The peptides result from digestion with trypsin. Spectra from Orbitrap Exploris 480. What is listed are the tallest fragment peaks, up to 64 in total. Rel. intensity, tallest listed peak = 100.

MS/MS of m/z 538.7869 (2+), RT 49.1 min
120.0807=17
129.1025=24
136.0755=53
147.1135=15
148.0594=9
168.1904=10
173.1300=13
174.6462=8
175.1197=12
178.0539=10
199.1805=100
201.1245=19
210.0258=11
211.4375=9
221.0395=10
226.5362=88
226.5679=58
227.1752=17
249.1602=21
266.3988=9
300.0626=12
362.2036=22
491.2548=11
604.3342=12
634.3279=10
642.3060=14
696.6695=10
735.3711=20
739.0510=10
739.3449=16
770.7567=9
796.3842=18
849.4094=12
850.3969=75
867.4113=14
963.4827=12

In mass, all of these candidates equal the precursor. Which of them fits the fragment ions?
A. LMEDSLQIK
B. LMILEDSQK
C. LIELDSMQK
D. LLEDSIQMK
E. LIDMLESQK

E, peptide LIDMLESQK. b and y ions with a match: 2 for A, 3 for B, 4 for C, 4 for D and 7 for E.

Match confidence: near certain
Peaks accounted for: a2 = 199.18 | y7 = 850.40 | y1-H2O = 129.10 | y3 = 362.20 | y6 = 735.37 | b2 = 227.18 | y1 = 147.11 | y5 = 604.33 | y8 = 963.48